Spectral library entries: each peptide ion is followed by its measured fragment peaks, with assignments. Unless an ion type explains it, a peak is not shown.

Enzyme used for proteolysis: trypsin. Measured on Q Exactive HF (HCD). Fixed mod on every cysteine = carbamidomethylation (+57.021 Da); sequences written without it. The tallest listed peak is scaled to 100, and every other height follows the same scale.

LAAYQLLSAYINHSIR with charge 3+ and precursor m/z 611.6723
[101.0709,26%] Q immonium
[110.0712,17%] H immonium
[136.0752,100%] Y immonium
[157.1329,59%] a2+
[175.1183,28%] y1+
[185.1278,55%] b2+
[199.1798,14%] internal LL-CO
[201.1226,37%] internal LS
[207.1114,15%] internal AY-CO
[214.1543,10%] internal QL-CO
[227.1745,12%] internal LL
[235.1061,11%] internal AY
[242.1488,10%] internal QL
[256.1652,13%] b3+
[292.1280,18%] internal YQ
[363.1646,12%] internal AYQ
[626.3363,14%] y5+
[739.4200,11%] y6+
[902.4838,12%] y7+
[973.5126,10%] y8+
[1060.5487,32%] y9+
[1173.6254,15%] y10+
Conf.: 0.99

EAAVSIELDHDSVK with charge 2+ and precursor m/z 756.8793
[102.0550,7%] a1+
[110.0712,8%] H immonium
[129.1019,100%] y1-H2O+
[130.0859,15%] y1-NH3+
[143.0809,6%] internal AA
[143.1172,20%] internal AV-CO
[147.1122,22%] y1+
[171.1124,7%] internal AV
[173.0914,16%] a2+
[173.1276,9%] internal SI-CO
[183.0755,8%] b2-H2O+
[187.1071,6%] internal VS
[201.0862,33%] b2+
[201.1226,6%] internal SI
[253.0930,6%] internal DH
[254.1129,13%] b3-H2O+
[272.1228,40%] b3+
[440.2133,11%] b5-H2O+
[585.2976,18%] y5+
[700.3220,7%] y6+
[813.4066,9%] y7+
[942.4431,17%] y8+
[1055.5352,14%] y9+
[1142.5654,31%] y10+
[1241.6329,6%] y11+
Conf.: 0.99